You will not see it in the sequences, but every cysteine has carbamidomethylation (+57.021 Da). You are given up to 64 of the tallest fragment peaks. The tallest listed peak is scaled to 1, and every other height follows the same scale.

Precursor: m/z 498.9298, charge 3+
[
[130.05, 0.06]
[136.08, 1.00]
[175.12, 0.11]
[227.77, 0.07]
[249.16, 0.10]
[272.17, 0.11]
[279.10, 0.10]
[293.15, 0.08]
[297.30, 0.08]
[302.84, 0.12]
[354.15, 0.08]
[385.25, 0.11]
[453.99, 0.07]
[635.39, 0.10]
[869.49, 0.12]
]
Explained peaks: {"175.12": "y1", "272.17": "y2", "385.25": "y3", "635.39": "y5", "869.49": "y7", "249.16": "a2", "279.10": "int YD", "136.08": "Imm-Y"}
Hits: {"IYDAYSFHILPR": "90%"}
PTMs: none | Bonds covered: 5 of 11 | From protein: Ubiquinone/menaquinone biosynthesis C-methyltransferase UbiE (ubiE, B4EWC9) | Residues: 182-193 | Neutral mass: 1493.768 Da | Order not fixed by the main ion series: I1-Y5, S6-F7, H8-I9

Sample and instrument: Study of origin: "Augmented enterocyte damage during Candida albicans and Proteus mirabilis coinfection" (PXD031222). The study covers Candida albicans and Proteus mirabilis HI4320. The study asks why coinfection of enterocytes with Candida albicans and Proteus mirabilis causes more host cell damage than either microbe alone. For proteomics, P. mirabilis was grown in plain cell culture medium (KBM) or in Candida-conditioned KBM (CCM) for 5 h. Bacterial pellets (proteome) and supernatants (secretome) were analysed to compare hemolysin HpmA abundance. Conditions of this sample: strain: HI4320; medium: KBM cell culture medium; treatment: none (unconditioned medium); time: 5 h. Proteolytic enzyme: trypsin. Which instrument? Q Exactive HF.